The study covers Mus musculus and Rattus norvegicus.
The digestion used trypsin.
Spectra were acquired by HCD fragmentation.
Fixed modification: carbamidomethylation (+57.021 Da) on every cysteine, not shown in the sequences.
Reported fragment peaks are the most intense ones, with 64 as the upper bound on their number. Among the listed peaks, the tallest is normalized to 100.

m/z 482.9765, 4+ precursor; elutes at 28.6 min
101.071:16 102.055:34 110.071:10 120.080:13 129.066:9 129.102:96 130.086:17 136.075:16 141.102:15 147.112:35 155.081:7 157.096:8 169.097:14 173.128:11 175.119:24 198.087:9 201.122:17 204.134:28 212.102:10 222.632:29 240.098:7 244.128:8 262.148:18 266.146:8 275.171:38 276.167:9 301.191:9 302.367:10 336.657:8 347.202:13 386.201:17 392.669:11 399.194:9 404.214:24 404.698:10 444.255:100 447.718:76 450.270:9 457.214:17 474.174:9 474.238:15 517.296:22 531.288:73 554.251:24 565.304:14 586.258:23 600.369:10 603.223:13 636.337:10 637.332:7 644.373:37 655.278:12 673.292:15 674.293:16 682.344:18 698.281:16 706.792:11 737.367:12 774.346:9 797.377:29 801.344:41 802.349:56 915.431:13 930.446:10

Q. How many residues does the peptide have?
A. A total of 18 residues.

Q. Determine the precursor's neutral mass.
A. 1927.877 Da, which is the difference m/z − 1.00728 multiplied by 4.

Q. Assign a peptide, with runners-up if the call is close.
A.
1) KDDDENGPKPNSDLEAGK (prob. 99%)

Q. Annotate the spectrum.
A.
y1	147.112
y2	204.134
y3	275.171
y4	404.214
y5	517.296
y9	930.446
b2	244.128
b5	603.223
b13(2+)	706.792
y1-H2O	129.102
y1-NH3	130.086
y4-H2O	386.201
y9-NH3(2+)	457.214
b13-NH3(2+)	698.281
imm(E)	102.055
Another precursor seems to contribute: ARNDESQLSPATR [z=3] - y1 175.119, y2 276.167, y3 347.202, y4 444.255, y5 531.288, b5 586.258, y6 644.373, b6 673.292, b7 801.344